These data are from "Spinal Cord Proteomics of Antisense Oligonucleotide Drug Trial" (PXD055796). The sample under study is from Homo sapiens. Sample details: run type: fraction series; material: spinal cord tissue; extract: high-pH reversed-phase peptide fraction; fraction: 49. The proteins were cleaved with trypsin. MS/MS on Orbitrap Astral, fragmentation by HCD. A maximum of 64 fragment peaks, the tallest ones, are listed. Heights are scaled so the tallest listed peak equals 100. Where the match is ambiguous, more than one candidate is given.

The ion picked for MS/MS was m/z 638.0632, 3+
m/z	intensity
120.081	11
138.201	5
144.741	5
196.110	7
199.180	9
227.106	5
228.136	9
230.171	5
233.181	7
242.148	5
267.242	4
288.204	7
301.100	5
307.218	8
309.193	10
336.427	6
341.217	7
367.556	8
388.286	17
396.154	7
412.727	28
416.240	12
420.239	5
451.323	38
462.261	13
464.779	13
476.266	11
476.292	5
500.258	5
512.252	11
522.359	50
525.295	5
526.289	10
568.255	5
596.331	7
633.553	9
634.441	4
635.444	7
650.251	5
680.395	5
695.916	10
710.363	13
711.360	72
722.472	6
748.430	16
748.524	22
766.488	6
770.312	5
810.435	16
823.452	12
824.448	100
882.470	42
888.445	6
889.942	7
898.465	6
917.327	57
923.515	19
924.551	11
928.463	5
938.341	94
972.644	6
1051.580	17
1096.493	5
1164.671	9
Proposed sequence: (+304.21)-GYADIVQLLLAK(+304.21) [firm]
Modifications: a TMTpro tag on the N-terminus and a TMTpro tag on K12 | Formula: C77[13C]14H152N16[15N]4O23 | Error: -0.7 ppm | Share of listed intensity explained: 38% | Cleavages seen: 10 of 11 | Taxon: Homo sapiens | Precursor neutral mass: 1911.168 Da
Identified fragments:
mz,ion
824.45,b5
711.36,b4
522.36,y2
451.32,y1
748.52,y4
923.52,b6
1051.58,b7
1164.67,b8
635.44,y3
341.22,internal-IVQ
596.33,b3
972.64,y6-NH3
525.30,b2